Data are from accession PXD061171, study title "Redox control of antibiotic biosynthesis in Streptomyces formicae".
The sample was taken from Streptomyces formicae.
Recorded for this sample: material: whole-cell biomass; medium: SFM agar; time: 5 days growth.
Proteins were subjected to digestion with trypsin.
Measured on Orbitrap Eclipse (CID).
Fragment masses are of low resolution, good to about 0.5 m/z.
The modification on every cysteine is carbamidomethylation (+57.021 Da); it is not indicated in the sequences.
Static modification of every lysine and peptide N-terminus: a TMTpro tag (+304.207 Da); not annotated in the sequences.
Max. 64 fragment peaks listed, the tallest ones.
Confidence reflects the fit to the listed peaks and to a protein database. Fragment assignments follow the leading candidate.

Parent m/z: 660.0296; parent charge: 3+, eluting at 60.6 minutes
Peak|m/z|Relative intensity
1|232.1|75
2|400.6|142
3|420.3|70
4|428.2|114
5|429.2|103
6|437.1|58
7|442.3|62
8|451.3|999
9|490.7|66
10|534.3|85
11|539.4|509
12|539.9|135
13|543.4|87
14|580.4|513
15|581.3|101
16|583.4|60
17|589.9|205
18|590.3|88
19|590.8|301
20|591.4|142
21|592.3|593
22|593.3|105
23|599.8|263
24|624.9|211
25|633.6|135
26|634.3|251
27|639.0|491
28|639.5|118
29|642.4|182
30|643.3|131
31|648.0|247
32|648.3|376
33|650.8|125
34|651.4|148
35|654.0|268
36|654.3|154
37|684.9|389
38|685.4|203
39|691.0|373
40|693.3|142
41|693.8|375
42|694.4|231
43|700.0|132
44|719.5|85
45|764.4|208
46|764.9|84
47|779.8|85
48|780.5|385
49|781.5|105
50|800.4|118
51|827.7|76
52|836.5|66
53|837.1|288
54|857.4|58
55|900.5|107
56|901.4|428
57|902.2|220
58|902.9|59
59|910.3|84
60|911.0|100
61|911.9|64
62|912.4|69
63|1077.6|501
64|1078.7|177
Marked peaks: b5++ (400.6), b1 (420.3), b6-H2O++ (442.3), y1 (451.3), b8-H2O++ (534.3), y7++ (539.4), b8++ (543.4), y2 (580.4), y2 M+1 (581.3), y8++ (589.9), b9-H2O++ (590.8), b3 (592.3), b3 M+1 (593.3), b9++ (599.8), b10-H2O++ (634.3), prec-H2O+++ (654.0), b11-H2O++ (691.0), y3 (693.3), y10++ (693.8), b11++ (700.0), b12++ (764.4), y12++ (779.8), y4 (780.5), y4 M+1 (781.5), b5 (800.4), b6 (901.4), b6 M+1 (902.2), y7 (1077.6), y7 M+1 (1078.7)
Best match: DGN[Deamidated]AHTPSLSLEK
Match confidence: highly likely
Modifications: deamidation on N3; Elemental formula: C73[13C]14H142N18[15N]4O29; Calculated monoisotopic mass: 1977.0664 Da; Mass error: +0.3 ppm; Intensity explained: 60%; Protein: Iron(III) dicitrate transport system, periplasmic iron-binding protein FecB (KY5_3421, A0A291Q9R6); Taxon: Streptomyces formicae; Precursor neutral mass: 1977.067 Da